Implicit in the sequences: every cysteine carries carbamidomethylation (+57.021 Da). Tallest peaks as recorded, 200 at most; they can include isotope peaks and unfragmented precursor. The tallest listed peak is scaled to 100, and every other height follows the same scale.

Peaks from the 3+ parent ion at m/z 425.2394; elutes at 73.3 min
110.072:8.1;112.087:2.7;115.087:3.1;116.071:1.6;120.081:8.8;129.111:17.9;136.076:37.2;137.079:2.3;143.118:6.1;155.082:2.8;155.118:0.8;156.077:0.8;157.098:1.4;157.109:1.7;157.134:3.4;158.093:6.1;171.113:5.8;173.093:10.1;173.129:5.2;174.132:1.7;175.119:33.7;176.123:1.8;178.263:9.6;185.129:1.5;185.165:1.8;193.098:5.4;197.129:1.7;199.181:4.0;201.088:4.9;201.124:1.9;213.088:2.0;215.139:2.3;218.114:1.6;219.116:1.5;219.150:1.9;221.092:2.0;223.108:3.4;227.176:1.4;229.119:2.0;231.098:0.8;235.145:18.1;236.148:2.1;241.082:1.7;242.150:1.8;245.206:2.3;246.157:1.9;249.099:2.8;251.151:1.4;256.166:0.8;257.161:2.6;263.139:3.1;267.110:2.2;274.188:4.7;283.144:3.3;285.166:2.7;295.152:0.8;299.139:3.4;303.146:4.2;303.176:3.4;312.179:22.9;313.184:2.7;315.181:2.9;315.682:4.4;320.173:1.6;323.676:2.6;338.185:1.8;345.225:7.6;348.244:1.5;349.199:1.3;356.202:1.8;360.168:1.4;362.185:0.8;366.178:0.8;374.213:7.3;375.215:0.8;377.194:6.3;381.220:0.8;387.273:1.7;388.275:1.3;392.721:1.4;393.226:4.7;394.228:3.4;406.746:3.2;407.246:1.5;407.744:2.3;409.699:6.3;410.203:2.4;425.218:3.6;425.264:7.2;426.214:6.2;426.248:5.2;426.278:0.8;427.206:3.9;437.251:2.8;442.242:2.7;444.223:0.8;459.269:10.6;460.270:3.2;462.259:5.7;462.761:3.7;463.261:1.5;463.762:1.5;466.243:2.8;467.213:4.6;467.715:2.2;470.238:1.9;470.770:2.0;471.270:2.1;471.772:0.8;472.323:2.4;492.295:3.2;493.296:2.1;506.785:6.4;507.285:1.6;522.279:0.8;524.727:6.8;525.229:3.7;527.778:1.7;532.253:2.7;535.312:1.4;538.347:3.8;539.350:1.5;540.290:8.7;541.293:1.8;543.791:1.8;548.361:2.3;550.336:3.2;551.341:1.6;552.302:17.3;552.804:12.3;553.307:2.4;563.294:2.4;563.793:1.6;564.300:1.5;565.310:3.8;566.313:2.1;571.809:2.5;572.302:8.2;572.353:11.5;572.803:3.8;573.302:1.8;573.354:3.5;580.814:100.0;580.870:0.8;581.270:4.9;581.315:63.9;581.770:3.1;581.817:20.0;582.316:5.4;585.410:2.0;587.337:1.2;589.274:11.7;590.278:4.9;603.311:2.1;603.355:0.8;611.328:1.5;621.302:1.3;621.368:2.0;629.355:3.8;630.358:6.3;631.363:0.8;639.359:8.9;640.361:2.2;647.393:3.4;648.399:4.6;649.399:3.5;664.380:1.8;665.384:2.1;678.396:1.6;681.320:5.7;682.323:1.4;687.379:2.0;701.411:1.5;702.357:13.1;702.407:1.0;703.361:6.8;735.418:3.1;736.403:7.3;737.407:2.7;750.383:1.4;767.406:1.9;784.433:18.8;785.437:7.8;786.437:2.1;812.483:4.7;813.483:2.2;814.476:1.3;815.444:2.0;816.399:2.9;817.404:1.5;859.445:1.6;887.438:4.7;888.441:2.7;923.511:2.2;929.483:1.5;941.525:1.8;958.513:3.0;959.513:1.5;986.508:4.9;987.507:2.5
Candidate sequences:
1) LGYRPDINAVR (99%)
Modified residues: none
Explained intensity: 51%
Backbone bonds with an ion: 10 of 10
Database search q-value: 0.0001
From protein: Trehalosemaltose transcriptional regulator protein, LacI family (thuR, Q2JZ84)
Protein positions: 42-52
Residues whose order the peaks leave open: none
Fragment matches:
ion	m/z
imm R-NH3	112.087
imm Y	136.076
imm Y M+1	137.079
a2	143.118
y1-H2O	157.109
y1-NH3	158.093
b2	171.113
y1	175.119
y1 M+1	176.123
internal-GY-CO	193.098
internal-DI-CO	201.124
internal-PD	213.088
internal-GY	221.092
internal-DI	229.119
y2-NH3	257.161
y2	274.188
b5-H2O²⁺	285.166
internal-YR	320.173
y3	345.225
internal-GYR	377.194
y7²⁺	392.721
y4-NH3	442.242
y4	459.269
y4 M+1	460.270
y8-NH3²⁺	462.259
y8-NH3²⁺ M+1	462.761
y8-NH3²⁺ M+2	463.261
y8-NH3²⁺ M+3	463.762
y8²⁺	470.770
y8²⁺ M+1	471.270
y8²⁺ M+2	471.772
internal-YRPD	532.253
y9-NH3²⁺	543.791
y9²⁺	552.302
y9²⁺ M+1	552.804
y9²⁺ M+2	553.307
y10-H2O²⁺	571.809
y10-NH3²⁺	572.302
y5	572.353
y10-NH3²⁺ M+1	572.803
y10-NH3²⁺ M+2	573.302
y5 M+1	573.354
y10²⁺	580.814
y10²⁺ M+1	581.315
y10²⁺ M+2	581.817
y10²⁺ M+3	582.316
b5	587.337
y6	687.379
b6	702.357
b6 M+1	703.361
y7-NH3	767.406
y7	784.433
y7 M+1	785.437
y7 M+2	786.437
b7	815.444
y8-NH3	923.511
b8	929.483

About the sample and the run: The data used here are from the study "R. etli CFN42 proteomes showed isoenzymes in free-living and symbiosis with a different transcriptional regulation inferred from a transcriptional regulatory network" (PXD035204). The sample material stems from Rhizobium etli CFN 42. Experimental condition: strain: CFN42; material: free-living cells; setting: free-living culture; time: 6 h growth; medium: minimal medium with ammonium chloride and succinate. Proteolytic enzyme: trypsin. Tandem mass spectra were obtained on LTQ by means of HCD fragmentation.